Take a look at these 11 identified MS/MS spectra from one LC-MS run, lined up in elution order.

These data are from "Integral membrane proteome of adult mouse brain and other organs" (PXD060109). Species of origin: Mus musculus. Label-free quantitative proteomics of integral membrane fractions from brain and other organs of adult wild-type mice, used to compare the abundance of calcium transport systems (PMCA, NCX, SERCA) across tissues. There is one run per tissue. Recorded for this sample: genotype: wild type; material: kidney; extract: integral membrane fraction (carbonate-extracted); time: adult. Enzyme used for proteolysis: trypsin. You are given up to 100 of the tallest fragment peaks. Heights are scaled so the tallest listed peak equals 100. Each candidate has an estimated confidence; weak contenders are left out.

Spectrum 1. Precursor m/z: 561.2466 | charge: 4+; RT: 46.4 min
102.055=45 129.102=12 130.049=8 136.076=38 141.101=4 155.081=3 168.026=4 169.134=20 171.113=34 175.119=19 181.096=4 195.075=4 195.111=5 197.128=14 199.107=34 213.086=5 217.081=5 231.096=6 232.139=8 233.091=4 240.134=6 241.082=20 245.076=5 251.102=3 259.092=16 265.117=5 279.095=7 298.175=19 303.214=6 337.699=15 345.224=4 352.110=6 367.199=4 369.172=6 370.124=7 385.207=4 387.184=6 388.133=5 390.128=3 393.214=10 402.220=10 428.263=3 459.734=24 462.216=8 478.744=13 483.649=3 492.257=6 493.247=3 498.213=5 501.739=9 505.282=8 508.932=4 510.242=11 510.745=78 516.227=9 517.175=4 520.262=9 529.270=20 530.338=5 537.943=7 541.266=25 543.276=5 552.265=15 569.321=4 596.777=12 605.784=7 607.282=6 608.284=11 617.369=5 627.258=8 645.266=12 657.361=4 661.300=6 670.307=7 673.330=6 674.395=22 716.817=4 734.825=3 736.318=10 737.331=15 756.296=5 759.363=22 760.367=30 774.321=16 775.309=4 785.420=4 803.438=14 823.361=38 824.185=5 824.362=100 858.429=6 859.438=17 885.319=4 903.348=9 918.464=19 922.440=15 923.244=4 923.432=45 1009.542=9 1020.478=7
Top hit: KEEEEEEEEYDEGSNLKR
Reliability: 0.99
Calculated monoisotopic mass: 2240.9557 Da
Error: +0.7 ppm
Protein's organism: Mus musculus
Measured neutral mass: 2240.957 Da
Labelled peaks: {"102.055": "E immonium", "136.076": "Y immonium", "175.119": "y1", "240.134": "b2-H2O", "303.214": "y2", "337.699": "y6^2+", "369.172": "b3-H2O", "370.124": "EEE-H2O internal", "387.184": "b3", "388.133": "EEE internal", "393.214": "y7-H2O^2+", "402.220": "y7^2+", "459.734": "y8^2+", "498.213": "b4-H2O", "516.227": "b4", "517.175": "EEEE internal", "530.338": "y4", "541.266": "y9^2+", "596.777": "y10-H2O^2+", "605.784": "y10^2+", "617.369": "y5", "627.258": "b5-H2O", "645.266": "b5", "657.361": "y6-NH3", "661.300": "y11-H2O^2+", "670.307": "y11^2+", "674.395": "y6", "734.825": "y12^2+", "756.296": "b6-H2O", "774.321": "b6", "785.420": "y7-H2O", "803.438": "y7", "903.348": "b7", "918.464": "y8"}
Looks chimeric with: TPVSEDM(+15.99)LGR (2+, m/z 560.77): b2 199.107, y2 232.139, b3 298.175, y3 345.224, b4 385.207, y4 492.257, y5 607.282, y7 823.361

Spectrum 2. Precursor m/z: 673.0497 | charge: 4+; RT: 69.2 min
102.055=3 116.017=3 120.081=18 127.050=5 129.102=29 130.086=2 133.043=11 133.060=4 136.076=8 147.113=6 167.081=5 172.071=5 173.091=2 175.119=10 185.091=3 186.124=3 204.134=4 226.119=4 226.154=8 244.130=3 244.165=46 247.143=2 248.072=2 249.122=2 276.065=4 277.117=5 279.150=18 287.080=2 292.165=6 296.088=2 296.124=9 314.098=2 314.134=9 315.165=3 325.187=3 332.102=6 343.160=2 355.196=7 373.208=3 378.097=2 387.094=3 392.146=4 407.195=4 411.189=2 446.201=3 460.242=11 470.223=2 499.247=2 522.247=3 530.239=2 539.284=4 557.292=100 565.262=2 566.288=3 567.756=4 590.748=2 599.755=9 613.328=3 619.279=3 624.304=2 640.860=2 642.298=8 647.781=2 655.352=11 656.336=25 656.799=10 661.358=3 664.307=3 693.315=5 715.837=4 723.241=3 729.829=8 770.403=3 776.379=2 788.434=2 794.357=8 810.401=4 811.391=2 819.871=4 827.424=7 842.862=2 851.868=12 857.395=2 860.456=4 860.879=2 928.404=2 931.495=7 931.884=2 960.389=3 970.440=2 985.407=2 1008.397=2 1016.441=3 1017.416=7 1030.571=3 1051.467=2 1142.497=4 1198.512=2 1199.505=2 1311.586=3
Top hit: YKDSAQKDDM(+15.99)IFEDC(+57.02)GNVPSEPK
Reliability: 0.99
Calculated monoisotopic mass: 2688.1683 Da
Error: +0.5 ppm
Protein's organism: Mus musculus
Measured neutral mass: 2688.170 Da
Labelled peaks: {"102.055": "E immonium", "120.081": "F immonium", "129.102": "y1-H2O", "130.086": "y1-NH3", "133.043": "C(cam) immonium", "136.076": "Y immonium", "147.113": "y1", "167.081": "PS-H2O internal", "172.071": "GN internal", "185.091": "PS internal", "226.154": "y2-H2O", "244.130": "KD internal", "244.165": "y2", "248.072": "DC(+57.02)-CO internal", "249.122": "FE-CO internal", "276.065": "DC(+57.02) internal", "277.117": "FE internal", "279.150": "y5^2+", "292.165": "b2", "296.124": "PSE-H2O internal", "314.134": "PSE internal", "332.102": "C(+57.02)GN internal", "355.196": "y3-H2O", "373.208": "y3", "378.097": "DDM(+15.99) internal", "392.146": "FED internal", "407.195": "b3", "411.189": "PSEP internal", "460.242": "y4", "539.284": "y5-H2O", "557.292": "y5", "565.262": "b5", "590.748": "b10-H2O^2+", "599.755": "b10^2+", "647.781": "b11-NH3^2+", "693.315": "b6", "729.829": "b12^2+", "770.403": "y7", "794.357": "b13^2+", "810.401": "y8-NH3", "819.871": "y14^2+", "827.424": "y8", "842.862": "b14-H2O^2+", "851.868": "b14^2+", "931.884": "b15^2+", "960.389": "b16^2+", "970.440": "y9-NH3", "1008.397": "b17-H2O^2+", "1017.416": "b17^2+", "1051.467": "b9", "1198.512": "b10", "1199.505": "y21^2+", "1311.586": "b11"}

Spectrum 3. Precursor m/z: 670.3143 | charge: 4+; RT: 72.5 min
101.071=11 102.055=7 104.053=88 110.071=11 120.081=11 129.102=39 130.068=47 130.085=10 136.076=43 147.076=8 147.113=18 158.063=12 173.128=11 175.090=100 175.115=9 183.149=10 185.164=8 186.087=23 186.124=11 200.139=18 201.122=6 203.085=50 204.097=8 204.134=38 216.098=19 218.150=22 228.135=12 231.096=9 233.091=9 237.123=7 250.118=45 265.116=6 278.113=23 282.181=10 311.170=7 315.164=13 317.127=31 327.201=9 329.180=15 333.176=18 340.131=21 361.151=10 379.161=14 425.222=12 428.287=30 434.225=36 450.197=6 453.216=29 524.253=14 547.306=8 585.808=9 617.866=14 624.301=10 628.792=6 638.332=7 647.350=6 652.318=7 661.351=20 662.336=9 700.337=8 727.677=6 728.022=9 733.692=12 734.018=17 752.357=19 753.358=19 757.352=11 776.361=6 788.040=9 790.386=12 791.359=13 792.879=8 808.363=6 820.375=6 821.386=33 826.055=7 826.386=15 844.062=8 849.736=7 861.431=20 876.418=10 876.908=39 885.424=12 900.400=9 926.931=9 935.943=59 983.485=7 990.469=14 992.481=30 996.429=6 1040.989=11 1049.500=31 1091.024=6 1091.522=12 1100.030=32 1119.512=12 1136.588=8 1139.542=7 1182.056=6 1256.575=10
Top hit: MANYTNLTQGAKEHEEAENITEGK
Reliability: 0.99
Calculated monoisotopic mass: 2677.2290 Da
Error: -0.3 ppm
Measured neutral mass: 2677.228 Da
Labelled peaks: {"101.071": "Q immonium", "102.055": "E immonium", "104.053": "M immonium", "110.071": "H immonium", "129.102": "y1-H2O", "130.085": "y1-NH3", "136.076": "Y immonium", "147.113": "y1", "175.090": "a2", "186.087": "AN internal", "186.124": "y2-H2O", "200.139": "AK internal", "203.085": "b2", "204.134": "y2", "216.098": "TN internal", "228.135": "NL internal", "231.096": "TE internal", "237.123": "YT-CO internal", "250.118": "NY-CO internal", "265.116": "YT internal", "278.113": "NY internal", "311.170": "TNL-H2O internal", "315.164": "y3-H2O", "317.127": "b3", "329.180": "TNL internal", "333.176": "y3", "361.151": "NYT-H2O internal", "379.161": "NYT internal", "434.225": "y4", "450.197": "ANYT internal", "547.306": "y5", "624.301": "y17^3+", "628.792": "y11^2+", "661.351": "y6", "733.692": "y20^3+", "757.352": "y13^2+", "788.040": "y21^3+", "790.386": "y7", "792.879": "y14^2+", "808.363": "b7", "821.386": "y15^2+", "826.055": "y22^3+", "826.386": "y22^3+ 13C", "849.736": "y23^3+", "861.431": "y8", "876.418": "y16-H2O^2+", "876.908": "y16-NH3^2+", "885.424": "y16^2+", "900.400": "b16-H2O^2+", "926.931": "y17-H2O^2+", "935.943": "y17^2+", "983.485": "y18-H2O^2+", "990.469": "y9", "992.481": "y18^2+", "1040.989": "y19-NH3^2+", "1049.500": "y19^2+", "1091.024": "y20-H2O^2+", "1091.522": "y20-NH3^2+", "1100.030": "y20^2+", "1119.512": "y10", "1256.575": "y11"}

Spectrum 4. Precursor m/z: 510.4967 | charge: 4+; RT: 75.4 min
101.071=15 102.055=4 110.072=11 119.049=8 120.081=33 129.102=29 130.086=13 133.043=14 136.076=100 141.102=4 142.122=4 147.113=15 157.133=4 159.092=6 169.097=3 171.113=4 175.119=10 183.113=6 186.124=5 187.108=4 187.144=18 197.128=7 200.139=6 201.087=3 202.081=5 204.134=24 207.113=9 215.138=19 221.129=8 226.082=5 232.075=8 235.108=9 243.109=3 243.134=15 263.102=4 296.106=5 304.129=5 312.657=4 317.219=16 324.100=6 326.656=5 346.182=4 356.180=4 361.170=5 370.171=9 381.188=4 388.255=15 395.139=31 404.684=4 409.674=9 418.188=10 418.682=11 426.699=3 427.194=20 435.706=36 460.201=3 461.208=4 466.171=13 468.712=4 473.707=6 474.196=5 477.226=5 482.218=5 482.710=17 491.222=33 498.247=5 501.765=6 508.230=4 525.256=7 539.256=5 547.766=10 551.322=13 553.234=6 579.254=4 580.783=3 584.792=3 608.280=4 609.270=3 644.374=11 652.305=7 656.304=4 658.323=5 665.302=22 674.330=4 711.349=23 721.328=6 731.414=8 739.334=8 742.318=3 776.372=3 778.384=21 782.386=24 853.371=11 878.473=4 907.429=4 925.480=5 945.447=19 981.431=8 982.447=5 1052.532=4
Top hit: KDHGDVSNQLYAC(+57.02)YAIGK
Reliability: 0.99
Calculated monoisotopic mass: 2037.9578 Da
Error: -0.1 ppm
Protein's organism: Mus musculus
Measured neutral mass: 2037.958 Da
Labelled peaks: {"101.071": "Q immonium", "110.072": "H immonium", "129.102": "y1-H2O", "130.086": "y1-NH3", "133.043": "C(cam) immonium", "136.076": "Y immonium", "147.113": "y1", "171.113": "IG internal", "186.124": "y2-H2O", "187.108": "y2-NH3", "202.081": "SN internal", "204.134": "y2", "207.113": "YA-CO internal", "232.075": "AC(+57.02) internal", "235.108": "YA internal", "243.109": "NQ internal", "296.106": "C(+57.02)Y-CO internal", "317.219": "y3", "324.100": "C(+57.02)Y internal", "326.656": "b6^2+", "356.180": "y6^2+", "361.170": "b7-H2O^2+", "370.171": "b7^2+", "381.188": "b3", "388.255": "y4", "395.139": "YAC(+57.02) internal", "418.188": "b8-H2O^2+", "418.682": "b8-NH3^2+", "427.194": "b8^2+", "482.218": "b9-H2O^2+", "482.710": "b9-NH3^2+", "491.222": "b9^2+", "539.256": "b10-NH3^2+", "547.766": "b10^2+", "551.322": "y5", "553.234": "b5", "652.305": "b6", "656.304": "b12-NH3^2+", "711.349": "y6", "721.328": "b7-H2O", "739.334": "b7", "782.386": "y7", "853.371": "b8", "945.447": "y8", "981.431": "b9"}

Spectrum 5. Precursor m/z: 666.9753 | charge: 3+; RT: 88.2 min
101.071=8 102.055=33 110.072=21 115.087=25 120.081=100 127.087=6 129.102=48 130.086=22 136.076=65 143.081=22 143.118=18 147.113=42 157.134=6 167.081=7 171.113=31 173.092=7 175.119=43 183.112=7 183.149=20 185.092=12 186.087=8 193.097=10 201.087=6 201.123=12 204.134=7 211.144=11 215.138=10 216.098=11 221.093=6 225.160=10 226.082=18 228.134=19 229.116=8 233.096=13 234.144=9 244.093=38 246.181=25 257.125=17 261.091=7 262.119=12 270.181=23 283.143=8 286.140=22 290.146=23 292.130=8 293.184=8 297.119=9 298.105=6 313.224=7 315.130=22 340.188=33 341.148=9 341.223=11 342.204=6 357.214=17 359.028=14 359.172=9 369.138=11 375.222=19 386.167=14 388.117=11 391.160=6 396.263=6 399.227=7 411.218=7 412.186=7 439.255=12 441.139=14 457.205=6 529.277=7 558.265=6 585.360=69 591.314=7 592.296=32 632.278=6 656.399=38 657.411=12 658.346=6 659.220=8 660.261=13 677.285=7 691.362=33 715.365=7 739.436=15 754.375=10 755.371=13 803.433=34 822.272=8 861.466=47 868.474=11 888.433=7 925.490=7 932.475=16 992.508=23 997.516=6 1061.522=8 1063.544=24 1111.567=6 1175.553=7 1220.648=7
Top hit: AANEAGYFNEEM(+15.99)APIEVK
Reliability: 0.99
Calculated monoisotopic mass: 1997.9041 Da
Error: +0.0 ppm
Protein's organism: Mus musculus
Measured neutral mass: 1997.904 Da
Labelled peaks: {"102.055": "E immonium", "115.087": "a2", "120.081": "F immonium", "129.102": "y1-H2O", "130.086": "y1-NH3", "136.076": "Y immonium", "143.081": "b2", "147.113": "y1", "246.181": "y2", "257.125": "b3", "292.130": "AGY internal", "293.184": "y5^2+", "297.119": "ANE-H2O internal", "315.130": "ANE internal", "340.188": "PIE internal", "342.204": "IEV internal", "357.214": "y3-H2O", "369.138": "b4-NH3", "375.222": "y3", "386.167": "b4", "391.160": "FNE internal", "439.255": "PIEV internal", "457.205": "b5", "585.360": "y5", "656.399": "y6", "660.261": "b7-NH3", "677.285": "b7", "739.436": "y7-CH4SO", "803.433": "y7", "868.474": "y8-CH4SO", "932.475": "y8", "997.516": "y9-CH4SO", "1061.522": "y9", "1111.567": "y10-CH4SO", "1175.553": "y10"}

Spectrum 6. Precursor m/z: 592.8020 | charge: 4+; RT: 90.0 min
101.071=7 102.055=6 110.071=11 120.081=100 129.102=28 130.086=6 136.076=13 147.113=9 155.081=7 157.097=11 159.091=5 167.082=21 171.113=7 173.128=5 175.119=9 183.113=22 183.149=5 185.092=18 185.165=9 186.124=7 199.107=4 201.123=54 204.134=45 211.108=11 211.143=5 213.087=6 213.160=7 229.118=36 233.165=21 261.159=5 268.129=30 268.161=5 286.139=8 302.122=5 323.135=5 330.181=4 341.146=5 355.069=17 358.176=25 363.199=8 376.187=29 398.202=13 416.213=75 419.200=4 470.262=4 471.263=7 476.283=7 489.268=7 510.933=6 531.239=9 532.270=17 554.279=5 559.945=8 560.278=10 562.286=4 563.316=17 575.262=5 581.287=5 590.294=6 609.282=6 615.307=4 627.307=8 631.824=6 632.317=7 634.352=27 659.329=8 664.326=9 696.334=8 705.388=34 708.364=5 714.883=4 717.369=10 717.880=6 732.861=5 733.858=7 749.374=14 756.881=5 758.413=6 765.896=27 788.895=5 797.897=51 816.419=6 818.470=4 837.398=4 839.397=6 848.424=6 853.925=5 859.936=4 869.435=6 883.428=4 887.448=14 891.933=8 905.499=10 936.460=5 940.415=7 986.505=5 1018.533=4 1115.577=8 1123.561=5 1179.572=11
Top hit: EVFLPSTPGLGM(+15.99)HVEVKDPDGK
Reliability: 0.99
Calculated monoisotopic mass: 2367.1780 Da
Error: +0.4 ppm
Protein's organism: Mus musculus
Measured neutral mass: 2367.179 Da
Labelled peaks: {"102.055": "a1", "110.071": "H immonium", "120.081": "F immonium", "129.102": "y1-H2O", "130.086": "y1-NH3", "147.113": "y1", "155.081": "PG internal", "157.097": "PS-CO internal", "167.082": "PS-H2O internal", "171.113": "GL internal", "183.149": "LP-CO internal", "185.092": "PS internal", "186.124": "y2-H2O", "199.107": "TP internal", "201.123": "a2", "204.134": "y2", "211.108": "b2-H2O", "211.143": "LP internal", "213.087": "DP internal", "229.118": "b2", "233.165": "FL-CO internal", "261.159": "FL internal", "268.129": "PST-H2O internal", "286.139": "PST internal", "358.176": "b3-H2O", "376.187": "b3", "398.202": "y4-H2O", "416.213": "y4", "471.263": "b4-H2O", "489.268": "b4", "531.239": "y5", "532.270": "y15^3+", "562.286": "y10^2+", "609.282": "PGLGM(+15.99)H internal", "627.307": "y18^3+", "632.317": "y12-CH4SO^2+", "659.329": "y6", "664.326": "y12^2+", "717.369": "y14-CH4SO^2+", "749.374": "y14^2+", "758.413": "y7", "765.896": "y15-CH4SO^2+", "788.895": "y15-H2O^2+", "797.897": "y15^2+", "816.419": "y16-CH4SO^2+", "848.424": "y16^2+", "859.936": "y17-CH4SO^2+", "869.435": "y8-H2O", "883.428": "y17-NH3^2+", "887.448": "y8", "891.933": "y17^2+", "986.505": "y9", "1123.561": "y10"}

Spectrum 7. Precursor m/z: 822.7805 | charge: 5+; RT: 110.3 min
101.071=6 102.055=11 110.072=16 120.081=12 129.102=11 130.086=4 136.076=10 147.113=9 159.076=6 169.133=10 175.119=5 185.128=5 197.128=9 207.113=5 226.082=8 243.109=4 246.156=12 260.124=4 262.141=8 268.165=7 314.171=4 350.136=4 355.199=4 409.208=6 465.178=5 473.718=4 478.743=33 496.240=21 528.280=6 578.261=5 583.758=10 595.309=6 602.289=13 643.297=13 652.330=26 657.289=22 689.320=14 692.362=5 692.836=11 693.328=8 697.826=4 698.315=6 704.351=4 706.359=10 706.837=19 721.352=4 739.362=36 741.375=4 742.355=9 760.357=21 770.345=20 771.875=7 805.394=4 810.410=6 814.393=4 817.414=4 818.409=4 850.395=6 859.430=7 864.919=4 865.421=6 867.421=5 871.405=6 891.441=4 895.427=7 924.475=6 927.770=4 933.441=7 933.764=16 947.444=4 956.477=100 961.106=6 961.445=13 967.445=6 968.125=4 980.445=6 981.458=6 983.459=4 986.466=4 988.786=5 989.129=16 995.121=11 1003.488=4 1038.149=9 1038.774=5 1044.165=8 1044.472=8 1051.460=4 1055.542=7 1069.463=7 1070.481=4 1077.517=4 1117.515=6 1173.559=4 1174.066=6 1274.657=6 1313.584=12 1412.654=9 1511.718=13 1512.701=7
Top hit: TGTLTQNRMTVAHMWFDNQIHEADTTENQSGVSFDK
Reliability: 0.99
Calculated monoisotopic mass: 4108.8643 Da
Error: +0.4 ppm
Protein's organism: Mus musculus
Measured neutral mass: 4108.866 Da
Labelled peaks: {"101.071": "Q immonium", "102.055": "E immonium", "110.072": "H immonium", "120.081": "F immonium", "129.102": "y1-H2O", "130.086": "y1-NH3", "147.113": "y1", "159.076": "b2", "260.124": "b3", "262.141": "y2", "350.136": "SFD internal", "355.199": "b4-H2O", "409.208": "y3", "496.240": "y4", "595.309": "y5", "652.330": "y6", "706.359": "b13^2+", "721.352": "y7-H2O", "739.362": "y7", "771.875": "b14^2+", "850.395": "y8-NH3", "864.919": "b15^2+", "865.421": "b15^2+ 13C", "867.421": "y8", "871.405": "b22^3+", "981.458": "y9", "986.466": "b9-NH3", "1044.472": "b18-NH3^2+", "1173.559": "b20^2+", "1174.066": "b20^2+ 13C", "1274.657": "b12"}

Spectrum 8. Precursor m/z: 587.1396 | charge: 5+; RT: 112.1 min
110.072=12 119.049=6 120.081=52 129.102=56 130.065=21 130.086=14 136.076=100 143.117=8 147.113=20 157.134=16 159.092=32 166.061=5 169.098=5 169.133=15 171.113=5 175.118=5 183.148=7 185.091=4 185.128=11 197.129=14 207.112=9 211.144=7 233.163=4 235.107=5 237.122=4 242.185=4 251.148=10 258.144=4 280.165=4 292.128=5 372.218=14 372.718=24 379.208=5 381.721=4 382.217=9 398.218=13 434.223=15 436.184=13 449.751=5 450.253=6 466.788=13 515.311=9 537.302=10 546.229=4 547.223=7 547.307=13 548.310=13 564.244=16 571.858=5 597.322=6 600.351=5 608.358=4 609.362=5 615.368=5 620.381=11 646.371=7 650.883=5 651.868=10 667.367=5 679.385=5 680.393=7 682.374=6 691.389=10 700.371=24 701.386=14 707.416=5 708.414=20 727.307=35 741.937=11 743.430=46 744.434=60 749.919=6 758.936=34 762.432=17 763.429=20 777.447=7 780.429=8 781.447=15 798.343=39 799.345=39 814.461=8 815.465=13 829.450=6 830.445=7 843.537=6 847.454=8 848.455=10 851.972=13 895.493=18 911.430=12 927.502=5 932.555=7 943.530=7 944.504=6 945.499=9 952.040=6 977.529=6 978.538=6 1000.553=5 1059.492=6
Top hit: LKLQHIQAPLSWTLVRPHIYGYAVK
Reliability: 0.99
Calculated monoisotopic mass: 2930.6647 Da
Error: -1.0 ppm
Protein's organism: Mus musculus
Measured neutral mass: 2930.662 Da
Labelled peaks: {"110.072": "H immonium", "129.102": "y1-H2O", "130.086": "y1-NH3", "136.076": "Y immonium", "147.113": "y1", "159.092": "W immonium", "169.133": "b3-H2O^2+", "233.163": "b4-H2O^2+", "242.185": "b2", "292.128": "GYA internal", "379.208": "LQH internal", "466.788": "b8^2+", "515.311": "b9^2+", "537.302": "y5", "571.858": "b10^2+", "597.322": "y15^3+", "615.368": "b11^2+", "620.381": "b5", "651.868": "y11^2+", "667.367": "y17^3+", "700.371": "y6", "708.414": "b12^2+", "749.919": "b13-H2O^2+", "758.936": "b13^2+", "815.465": "b14^2+", "851.972": "y14^2+", "895.493": "y15^2+", "932.555": "b8", "943.530": "y16-NH3^2+", "952.040": "y16^2+", "1000.553": "y17^2+"}
Looks chimeric with: LALTTAEFLAYQC(+57.02)EK (3+, m/z 586.63): b2 185.128, y3 436.184, y4 564.244, y5 727.307, y6 798.343, b8 847.454, y7 911.430

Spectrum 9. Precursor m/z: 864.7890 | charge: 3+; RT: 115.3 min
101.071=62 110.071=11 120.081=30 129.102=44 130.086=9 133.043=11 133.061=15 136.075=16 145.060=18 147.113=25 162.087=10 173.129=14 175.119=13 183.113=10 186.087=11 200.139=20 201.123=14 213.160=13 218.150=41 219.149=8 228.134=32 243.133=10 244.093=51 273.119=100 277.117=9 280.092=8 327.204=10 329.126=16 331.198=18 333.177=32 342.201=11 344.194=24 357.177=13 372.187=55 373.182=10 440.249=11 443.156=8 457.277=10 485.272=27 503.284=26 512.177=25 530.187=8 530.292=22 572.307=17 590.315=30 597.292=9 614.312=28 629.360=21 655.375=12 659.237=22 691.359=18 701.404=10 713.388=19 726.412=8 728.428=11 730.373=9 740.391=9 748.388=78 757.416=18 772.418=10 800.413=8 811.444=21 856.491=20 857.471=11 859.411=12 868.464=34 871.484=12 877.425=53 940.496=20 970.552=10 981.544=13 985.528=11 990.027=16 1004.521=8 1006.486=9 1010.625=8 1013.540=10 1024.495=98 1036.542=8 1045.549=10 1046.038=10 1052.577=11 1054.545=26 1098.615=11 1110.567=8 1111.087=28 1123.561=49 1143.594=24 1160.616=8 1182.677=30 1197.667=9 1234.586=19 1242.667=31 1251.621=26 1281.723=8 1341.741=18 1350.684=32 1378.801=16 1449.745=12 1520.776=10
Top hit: SGQVLEVSGSKAVVQVFEGTSGIDAK
Reliability: 0.99
Calculated monoisotopic mass: 2591.3443 Da
Error: +0.4 ppm
Protein's organism: Mus musculus
Measured neutral mass: 2591.345 Da
Labelled peaks: {"101.071": "Q immonium", "120.081": "F immonium", "129.102": "y1-H2O", "130.086": "y1-NH3", "145.060": "b2", "147.113": "y1", "186.087": "GQ internal", "200.139": "y2-H2O", "201.123": "y2-NH3", "213.160": "VL internal", "218.150": "y2", "228.134": "QV internal", "243.133": "LE internal", "273.119": "b3", "277.117": "FE internal", "327.204": "VVQ internal", "333.177": "y3", "342.201": "VLE internal", "344.194": "a4", "357.177": "GIDA internal", "372.187": "b4", "457.277": "a5", "485.272": "b5", "503.284": "y5", "572.307": "b12^2+", "590.315": "y6", "597.292": "b6-NH3", "614.312": "b6", "691.359": "y7", "713.388": "b7", "730.373": "y8-H2O", "748.388": "y8", "772.418": "a8", "800.413": "b8", "859.411": "y9-H2O", "868.464": "y17^2+", "877.425": "y9", "940.496": "y19^2+", "990.027": "y20^2+", "1006.486": "y10-H2O", "1024.495": "y10", "1036.542": "b21-H2O^2+", "1045.549": "b21^2+", "1046.038": "y21-NH3^2+", "1054.545": "y21^2+", "1111.087": "y22^2+", "1123.561": "y11", "1143.594": "b12", "1160.616": "y23^2+", "1234.586": "y12-NH3", "1242.667": "b13", "1251.621": "y12", "1341.741": "b14", "1350.684": "y13", "1449.745": "y14"}

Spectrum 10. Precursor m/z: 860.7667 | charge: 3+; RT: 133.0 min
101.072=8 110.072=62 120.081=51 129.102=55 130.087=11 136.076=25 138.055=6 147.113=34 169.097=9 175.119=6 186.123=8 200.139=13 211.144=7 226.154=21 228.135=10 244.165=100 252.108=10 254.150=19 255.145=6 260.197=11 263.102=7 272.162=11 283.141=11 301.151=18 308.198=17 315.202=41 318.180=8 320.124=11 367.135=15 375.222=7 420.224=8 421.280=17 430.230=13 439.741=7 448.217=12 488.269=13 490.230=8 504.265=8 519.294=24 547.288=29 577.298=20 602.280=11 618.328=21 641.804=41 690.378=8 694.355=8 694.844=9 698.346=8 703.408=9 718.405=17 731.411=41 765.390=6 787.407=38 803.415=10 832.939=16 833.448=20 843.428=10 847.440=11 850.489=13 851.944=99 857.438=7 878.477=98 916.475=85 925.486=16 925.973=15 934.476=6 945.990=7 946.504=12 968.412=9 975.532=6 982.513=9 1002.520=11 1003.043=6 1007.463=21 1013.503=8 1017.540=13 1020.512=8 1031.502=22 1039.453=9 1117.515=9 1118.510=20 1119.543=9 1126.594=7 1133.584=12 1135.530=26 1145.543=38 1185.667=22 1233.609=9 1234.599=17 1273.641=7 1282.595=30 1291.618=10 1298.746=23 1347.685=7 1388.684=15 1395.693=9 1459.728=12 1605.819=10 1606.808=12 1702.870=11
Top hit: ASLLTQQDYVNLVQC(+57.02)ETLEDLK
Reliability: 0.99
Calculated monoisotopic mass: 2579.2789 Da
Error: -0.2 ppm
Protein's organism: Mus musculus
Measured neutral mass: 2579.278 Da
Labelled peaks: {"101.072": "Q immonium", "129.102": "y1-H2O", "130.087": "y1-NH3", "136.076": "Y immonium", "147.113": "y1", "244.165": "a3", "254.150": "b3-H2O", "260.197": "y2", "272.162": "b3", "375.222": "y3", "504.265": "y4", "718.405": "y6", "847.440": "y7", "857.438": "b8", "1007.463": "y8", "1020.512": "b9", "1117.515": "y9-H2O", "1118.510": "y9-NH3", "1135.530": "y9", "1233.609": "b11", "1234.599": "y10", "1347.685": "y11"}
Looks chimeric with: KGDFVALFPPLIHNDPEIFDAPK (3+, m/z 860.79): b2 186.123, b3 301.151, y3 315.202, y4 430.230, b4 448.217, b5 547.288, y5 577.298, b6 618.328, y6 690.378, b7 731.411, b8 878.477, y8 916.475, b9 975.532, y9 1031.502, y10 1145.543, b11 1185.667, b12 1298.746, y12 1395.693, y14 1605.819

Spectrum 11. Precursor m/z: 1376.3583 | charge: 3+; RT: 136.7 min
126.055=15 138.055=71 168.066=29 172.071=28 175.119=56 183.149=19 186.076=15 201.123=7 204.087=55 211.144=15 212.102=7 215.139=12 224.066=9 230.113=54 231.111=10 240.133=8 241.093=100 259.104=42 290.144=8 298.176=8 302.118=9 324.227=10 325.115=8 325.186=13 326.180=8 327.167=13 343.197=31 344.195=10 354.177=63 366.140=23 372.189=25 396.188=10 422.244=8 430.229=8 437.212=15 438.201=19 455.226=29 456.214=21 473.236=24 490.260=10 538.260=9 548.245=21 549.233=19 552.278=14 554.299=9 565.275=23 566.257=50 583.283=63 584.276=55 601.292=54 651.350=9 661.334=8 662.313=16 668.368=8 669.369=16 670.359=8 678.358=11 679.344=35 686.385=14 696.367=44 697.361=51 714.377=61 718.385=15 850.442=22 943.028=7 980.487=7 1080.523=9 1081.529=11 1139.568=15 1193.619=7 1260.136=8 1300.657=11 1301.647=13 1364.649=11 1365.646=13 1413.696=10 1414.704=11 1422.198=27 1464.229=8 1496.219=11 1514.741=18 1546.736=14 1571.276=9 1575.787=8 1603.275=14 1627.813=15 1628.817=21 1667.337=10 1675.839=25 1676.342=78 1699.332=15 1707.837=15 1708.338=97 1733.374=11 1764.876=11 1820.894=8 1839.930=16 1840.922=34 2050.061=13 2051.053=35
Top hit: NGSITQIPILTM(+15.99)PNDDITHPIPDLTGYITEGQIYVDR
Reliability: 0.90
Calculated monoisotopic mass: 4126.0569 Da
Error: -0.9 ppm
Protein's organism: Mus musculus
Measured neutral mass: 4126.053 Da
Labelled peaks: {"172.071": "b2", "175.119": "y1", "231.111": "a3", "241.093": "b3-H2O", "259.104": "b3", "290.144": "y2", "324.227": "IPI internal", "325.186": "ITQ-H2O internal", "343.197": "ITQ internal", "344.195": "a4", "354.177": "b4-H2O", "372.189": "b4", "430.229": "SITQ internal", "455.226": "b5-H2O", "456.214": "b5-NH3", "473.236": "b5", "552.278": "y4", "583.283": "b6-H2O", "584.276": "b6-NH3", "601.292": "b6", "669.369": "PILTM(+15.99)P internal", "686.385": "a7", "696.367": "b7-H2O", "697.361": "b7-NH3", "714.377": "b7", "850.442": "y7", "1080.523": "y9", "1081.529": "y9 13C", "1193.619": "y10", "1364.649": "y24-NH3^2+", "1413.696": "y12", "1414.704": "y12 13C", "1514.741": "y13", "1627.813": "y14", "1628.817": "y14 13C", "1839.930": "b17", "1840.922": "b17 13C", "2050.061": "y18"}